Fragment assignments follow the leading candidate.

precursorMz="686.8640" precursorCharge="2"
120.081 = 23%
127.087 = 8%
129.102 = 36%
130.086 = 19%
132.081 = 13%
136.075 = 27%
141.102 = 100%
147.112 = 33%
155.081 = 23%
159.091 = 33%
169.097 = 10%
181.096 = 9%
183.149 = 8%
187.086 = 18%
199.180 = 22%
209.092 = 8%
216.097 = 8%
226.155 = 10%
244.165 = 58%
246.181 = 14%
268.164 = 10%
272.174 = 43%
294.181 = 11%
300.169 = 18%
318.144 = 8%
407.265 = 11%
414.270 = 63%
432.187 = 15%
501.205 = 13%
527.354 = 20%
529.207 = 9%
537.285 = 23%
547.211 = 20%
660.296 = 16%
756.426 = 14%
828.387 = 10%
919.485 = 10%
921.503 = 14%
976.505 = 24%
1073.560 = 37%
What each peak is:
ion	m/z
y1+ +K	147.112
y2+ +V	246.181
y4+ +PA	414.270
y5+ +L	527.354
y7+ +ND	756.426
y8+ +Y	919.485
y9+ +G	976.505
y10+ +P	1073.560
y10++	537.285
b2+ +IW	300.169
y1-H2O+	129.102
y1-NH3+	130.086
a2+	272.174
int(PG-CO)	127.087
int(PA-CO)	141.102
int(PG)	155.081
int(PA)	169.097
int(PAV)	268.164
int(PGY)	318.144
int(PGYN)	432.187
int(PGYND)	547.211
int(PGYNDL)	660.296
imm. Y	136.075
imm. W	159.091
Match: IWPGYNDLPAVK [almost certain, 99%]
Modified residues: none; Chemical formula: C66H97N15O17; Theoretical neutral mass: 1371.7187 Da; Precursor error: -3.8 ppm; Source protein: Cyclin-dependent kinase 11B (Cdk11b, P24788); Species: Mus musculus; Precursor neutral mass: 1371.713 Da

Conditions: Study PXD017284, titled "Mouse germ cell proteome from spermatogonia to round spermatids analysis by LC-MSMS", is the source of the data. Material from Mus musculus was analysed. Sample details: material: male germ cells; fraction: fraction 4. The enzyme used for digestion was trypsin. The instrument was Q Exactive HF, and the fragmentation method was HCD.